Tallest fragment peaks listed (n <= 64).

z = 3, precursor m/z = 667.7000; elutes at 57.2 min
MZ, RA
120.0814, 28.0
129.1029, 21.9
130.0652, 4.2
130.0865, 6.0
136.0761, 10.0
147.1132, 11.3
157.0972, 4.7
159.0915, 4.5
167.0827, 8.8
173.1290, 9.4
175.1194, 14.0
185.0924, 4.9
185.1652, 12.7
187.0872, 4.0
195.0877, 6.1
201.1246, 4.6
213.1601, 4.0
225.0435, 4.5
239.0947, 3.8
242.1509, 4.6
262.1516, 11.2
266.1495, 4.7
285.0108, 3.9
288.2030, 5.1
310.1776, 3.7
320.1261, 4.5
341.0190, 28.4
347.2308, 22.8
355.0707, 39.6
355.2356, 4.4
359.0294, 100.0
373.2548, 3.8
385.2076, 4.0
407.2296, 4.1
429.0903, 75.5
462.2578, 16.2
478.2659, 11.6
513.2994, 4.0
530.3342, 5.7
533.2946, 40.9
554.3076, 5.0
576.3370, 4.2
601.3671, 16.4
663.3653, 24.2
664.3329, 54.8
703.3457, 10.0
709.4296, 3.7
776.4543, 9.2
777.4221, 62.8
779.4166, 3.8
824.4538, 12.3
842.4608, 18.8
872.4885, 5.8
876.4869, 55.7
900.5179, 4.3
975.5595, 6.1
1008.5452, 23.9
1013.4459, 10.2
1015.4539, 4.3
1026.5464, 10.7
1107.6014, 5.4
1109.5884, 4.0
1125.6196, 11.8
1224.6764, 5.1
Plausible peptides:
1) QLLSALTDPSVVIMADSLK (0.90)
Modifications: none | Intensity explained: 48% | Protein's organism: Homo sapiens | Measured neutral mass: 2000.078 Da | Residues whose order the peaks leave open: Q1-L2, S4-A5, L6-D8, P9-S10, S17-L18
Ions assigned: 777.4221 is y7, 876.4869 is y8, 664.3329 is y6, 533.2946 is y5, 1008.5452 is b10-18, 347.2308 is y3, 129.1029 is y1-18, 842.4608 is b8, 462.2578 is y4, 185.1652 is internal-VI-28, 824.4538 is b8-18, 1125.6196 is b11, 147.1132 is y1, 1026.5464 is b10, 173.1290 is internal-LS-28, 167.0827 is internal-PS-18, 975.5595 is y9, 130.0865 is y1-17, 1107.6014 is b11-18, 1224.6764 is b12, 185.0924 is internal-PS, 157.0972 is internal-PS-28, 201.1246 is internal-LS, 242.1509 is b2, 355.2356 is b3, 213.1601 is internal-VI, 513.2994 is b5, 709.4296 is b7-18

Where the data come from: Organism: Homo sapiens. The protease used was trypsin. Fragment ions were generated by HCD.